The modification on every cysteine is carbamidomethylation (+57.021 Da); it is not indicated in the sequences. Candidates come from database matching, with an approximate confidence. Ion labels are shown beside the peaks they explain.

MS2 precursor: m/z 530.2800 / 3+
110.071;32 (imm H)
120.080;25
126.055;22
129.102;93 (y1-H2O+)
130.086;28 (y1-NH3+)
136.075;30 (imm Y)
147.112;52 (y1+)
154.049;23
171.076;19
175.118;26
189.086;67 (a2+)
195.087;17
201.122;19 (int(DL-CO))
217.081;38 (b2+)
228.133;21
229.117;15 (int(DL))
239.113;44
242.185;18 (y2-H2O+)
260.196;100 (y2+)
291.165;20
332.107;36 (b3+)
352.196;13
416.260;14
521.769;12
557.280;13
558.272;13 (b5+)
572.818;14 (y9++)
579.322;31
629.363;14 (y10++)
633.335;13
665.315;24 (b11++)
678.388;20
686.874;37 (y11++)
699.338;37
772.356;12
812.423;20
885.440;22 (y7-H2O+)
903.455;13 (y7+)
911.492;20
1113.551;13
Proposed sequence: SEDLLKEHYVDLK [highly likely]
Calculated monoisotopic mass: 1587.8144 Da; Mass error: +2.3 ppm; Intensity explained: 60%; Cleavages seen: 7 of 12; Protein match: Nucleoside diphosphate kinase A (NME1, P15531); Order not shown by the fragments: S1-E2, E7-D11

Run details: Source organism: Homo sapiens. Conditions of this sample: material: glioblastoma cell line cells. Spectra were acquired by HCD fragmentation.